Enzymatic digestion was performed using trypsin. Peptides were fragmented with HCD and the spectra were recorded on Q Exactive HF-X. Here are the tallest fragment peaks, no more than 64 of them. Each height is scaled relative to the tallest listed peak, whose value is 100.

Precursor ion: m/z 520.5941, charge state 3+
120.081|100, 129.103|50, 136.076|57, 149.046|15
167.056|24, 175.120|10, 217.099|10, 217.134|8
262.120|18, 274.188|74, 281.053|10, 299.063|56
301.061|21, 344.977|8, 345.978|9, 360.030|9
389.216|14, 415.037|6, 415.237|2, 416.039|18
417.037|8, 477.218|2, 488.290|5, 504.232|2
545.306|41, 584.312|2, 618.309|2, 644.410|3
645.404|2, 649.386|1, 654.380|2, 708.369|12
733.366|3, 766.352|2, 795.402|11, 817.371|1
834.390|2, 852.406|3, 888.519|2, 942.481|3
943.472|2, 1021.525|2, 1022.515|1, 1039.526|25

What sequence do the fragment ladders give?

The precursor is at m/z 520.5941, its charge is 3+, and its neutral mass is 1558.760 Da.

y-ion ladder, read starting at the C-terminus, from H2O plus a proton (19.018):
y1 175.120: +156.102 = R
y2 274.188: +99.068 = V
y3 389.216: +115.028 = D
y4 488.290: +99.074 = V
y5 545.306: +57.016 = G
y6 708.369: +163.063 = Y
y7 795.402: +87.033 = S
y9 1039.526: +244.124 = a gap (could be F + P, or L/I + M, in either order)
Last y -> MH+ (whole peptide): 520.24 = unidentified residues

b series, read from the N-terminus, starting from a proton (1.007):
b2 262.120: +261.113 = a gap (could be F + N, in either order)
b ion 618.309: +356.189 = unidentified residues
b ion 852.406: +234.097 = a gap (could be A + Y, or F + S, or H + P, in either order)

Given the precursor mass, the b ion at 262.120 and the y ion at 1039.526 break bonds that are 259.13 apart: a gap (could be C + R, or K + M, in either order)
Given the precursor mass, the b ion at 618.309 and the y ion at 1039.526 break bonds that are 97.06 apart: P
Given the precursor mass, the b ion at 618.309 and the y ion at 795.402 break bonds that are 147.06 apart: F

From these steps alone: {261.113}{259.13}PFSYGVDVR.

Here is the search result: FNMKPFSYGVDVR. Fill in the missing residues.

The gap of 261.113 is FN, calculated 261.111.
The gap of 259.13 is MK, calculated 259.135.
Total: 1558.760 Da calculated, 1558.760 Da from the precursor.

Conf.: 99%
Annotated peaks: 120.081 imm. F; 274.188 y2; 136.076 imm. Y; 545.306 y5; 1039.526 y9; 262.120 b2; 389.216 y3; 708.369 y6; 795.402 y7; 175.120 y1; 488.290 y4; 852.406 b7; 584.312 y10(2+); 504.232 b4-NH3; 618.309 b5